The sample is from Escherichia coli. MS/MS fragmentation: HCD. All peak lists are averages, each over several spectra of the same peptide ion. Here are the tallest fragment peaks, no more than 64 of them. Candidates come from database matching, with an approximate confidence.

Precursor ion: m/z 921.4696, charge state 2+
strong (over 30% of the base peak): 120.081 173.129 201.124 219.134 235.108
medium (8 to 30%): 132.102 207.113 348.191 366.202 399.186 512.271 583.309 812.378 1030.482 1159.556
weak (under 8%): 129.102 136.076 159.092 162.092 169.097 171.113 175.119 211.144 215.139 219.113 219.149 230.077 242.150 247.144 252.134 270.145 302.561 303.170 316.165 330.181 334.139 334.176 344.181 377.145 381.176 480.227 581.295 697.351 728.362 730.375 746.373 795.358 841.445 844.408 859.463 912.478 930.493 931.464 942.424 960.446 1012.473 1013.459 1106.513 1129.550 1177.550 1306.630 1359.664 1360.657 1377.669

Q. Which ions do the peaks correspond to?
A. F immonium = 120.081, y_1 = 132.102, PA internal = 169.097, AV internal = 171.113, a_2 = 173.129, b_2 = 201.124, FS-CO internal = 207.113, FA internal = 219.113, y_2 = 219.134, VF-CO internal = 219.149, ND internal = 230.077, FS internal = 235.108, VF internal = 247.144, PAT-H2O internal = 252.134, PAT internal = 270.145, FPA internal = 316.165, b_3-H2O = 330.181, DFA internal = 334.139, VFS internal = 334.176, TEL internal = 344.181, b_3 = 348.191, y_3 = 366.202, NDF internal = 377.145, PATE internal = 399.186, PATEL internal = 512.271, PATELA internal = 583.309, b_7-H2O = 728.362, b_7 = 746.373, b_8-H2O = 841.445, b_8 = 859.463, b_9 = 930.493, b_11 = 1159.556, b_12 = 1306.630, b_13-H2O = 1359.664, b_13-H2O isotope = 1360.657, b_13 = 1377.669

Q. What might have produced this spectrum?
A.
1. SIFPATELANDFAVFSI [0.99]

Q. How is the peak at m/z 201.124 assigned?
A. The ion b_2 gives the peak at m/z 201.124; it corresponds to the first 2 residues (SI), charge 1+.

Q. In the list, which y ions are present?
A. y1, y2 and y3.

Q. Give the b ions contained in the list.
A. b2, b3, b7, b8, b9, b11, b12 and b13.